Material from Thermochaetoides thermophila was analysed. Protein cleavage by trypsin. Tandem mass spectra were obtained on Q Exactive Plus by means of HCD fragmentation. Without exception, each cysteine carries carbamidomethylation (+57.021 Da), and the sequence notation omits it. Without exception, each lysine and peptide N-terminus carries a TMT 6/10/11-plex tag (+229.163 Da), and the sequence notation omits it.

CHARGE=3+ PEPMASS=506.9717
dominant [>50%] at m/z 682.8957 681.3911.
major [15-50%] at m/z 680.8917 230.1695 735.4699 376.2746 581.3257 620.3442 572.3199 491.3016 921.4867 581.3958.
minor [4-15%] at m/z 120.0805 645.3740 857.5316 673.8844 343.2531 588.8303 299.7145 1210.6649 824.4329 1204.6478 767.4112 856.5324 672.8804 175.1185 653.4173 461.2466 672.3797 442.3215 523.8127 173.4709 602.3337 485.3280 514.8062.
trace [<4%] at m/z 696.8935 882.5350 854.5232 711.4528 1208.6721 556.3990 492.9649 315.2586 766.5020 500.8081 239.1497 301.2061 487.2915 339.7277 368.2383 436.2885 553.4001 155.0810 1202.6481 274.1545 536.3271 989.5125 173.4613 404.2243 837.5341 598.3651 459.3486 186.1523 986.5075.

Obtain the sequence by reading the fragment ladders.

At charge 3+, a precursor m/z of 506.9717 gives a neutral mass of 1517.893 Da.

The y ions, taken from the C-terminus, build up from water plus a proton (19.018):
y1 376.2746: +357.2568 = K(+229.16)
y2 491.3016: +115.0270 = D
y3 620.3442: +129.0426 = E
y4 767.4112: +147.0670 = F
y5 824.4329: +57.0217 = G
y6 921.4867: +97.0538 = P
From the end of the y ladder to the whole peptide (MH+): 597.41 = a gap (residues unknown)

b ions in order from the N-terminus, measured from a proton (1.007):
b1 343.2531: +342.2458 = L/I with the terminal +229.16
b2 442.3215: +99.0684 = V

The complement of y 921.4867 lies 156.10 from b 442.3215: R

Peptide match IVRPGFEDK; calc. mass 1517.897 Da. The ladders do not distinguish L from I.

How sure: firm, 99%
Fragment ions: 120.0805 = immonium F; 230.1695 = cleaved tag; 299.7145 = b3²⁺; 315.2586 = a1; 339.7277 = b4-NH3²⁺; 343.2531 = b1; 368.2383 = b5-NH3²⁺; 376.2746 = y1; 442.3215 = b2; 461.2466 = y6²⁺; 491.3016 = y2; 514.8062 = b7²⁺; 572.3199 = b8²⁺; 581.3958 = b3-NH3; 588.8303 = y8²⁺; 602.3337 = y3-H2O; 620.3442 = y3; 735.4699 = b5-NH3; 767.4112 = y4; 824.4329 = y5; 882.5350 = b6-NH3; 921.4867 = y6
Likely co-fragmented peptide: AIAPALAR (2+), giving 175.1185 = y1; 485.3280 = b3; 598.3651 = y6; 653.4173 = b5; 711.4528 = y7; 766.5020 = b6; 837.5341 = b7